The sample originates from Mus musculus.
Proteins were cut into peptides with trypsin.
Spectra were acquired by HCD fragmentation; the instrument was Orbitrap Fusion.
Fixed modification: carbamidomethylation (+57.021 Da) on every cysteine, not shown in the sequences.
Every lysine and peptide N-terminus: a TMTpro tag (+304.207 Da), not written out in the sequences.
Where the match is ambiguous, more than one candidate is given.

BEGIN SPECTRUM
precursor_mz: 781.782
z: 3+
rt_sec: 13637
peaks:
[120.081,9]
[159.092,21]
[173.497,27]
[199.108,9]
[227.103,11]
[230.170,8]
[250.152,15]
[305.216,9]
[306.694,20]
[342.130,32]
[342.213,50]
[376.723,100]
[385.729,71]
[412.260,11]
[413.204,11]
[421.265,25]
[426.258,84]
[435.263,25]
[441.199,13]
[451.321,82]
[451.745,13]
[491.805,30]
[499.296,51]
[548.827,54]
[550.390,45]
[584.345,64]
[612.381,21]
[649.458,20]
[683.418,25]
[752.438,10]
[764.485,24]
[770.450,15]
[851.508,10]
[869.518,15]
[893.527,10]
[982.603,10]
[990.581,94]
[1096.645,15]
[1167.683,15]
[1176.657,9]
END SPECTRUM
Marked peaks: 451.32 is y1, 550.39 is y2, 649.46 is y3, 764.49 is y4, 893.53 is y5, 990.58 is y6, 1176.66 is y7, 499.30 is b2, 250.15 is b2(2+), 612.38 is b3, 306.69 is b3(2+), 683.42 is b4, 342.21 is b4(2+), 770.45 is b5, 385.73 is b5(2+), 869.52 is b6, 435.26 is b6(2+), 982.60 is b7, 491.81 is b7(2+), 1096.65 is b8, 548.83 is b8(2+), 1167.68 is b9, 584.35 is b9(2+), 752.44 is b5-H2O, 376.72 is b5-H2O(2+), 851.51 is b6-H2O, 426.26 is b6-H2O(2+), 199.11 is int. PE-CO, 227.10 is int. PE, 342.13 is int. PED, 441.20 is int. PEDV, 159.09 is imm W, 305.22 is cleaved tag
Assignment: GHIASVLNAWPEDVVK - high
Modified residues: only the fixed ones
Elemental formula: C95[13C]14H173N23[15N]4O29
Calculated monoisotopic mass: 2342.3244 Da
Share of listed intensity explained: 91%
Bonds covered: 14 of 15
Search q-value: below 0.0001
Protein match: NADP-dependent malic enzyme (Me1, P06801)
Taxon: Mus musculus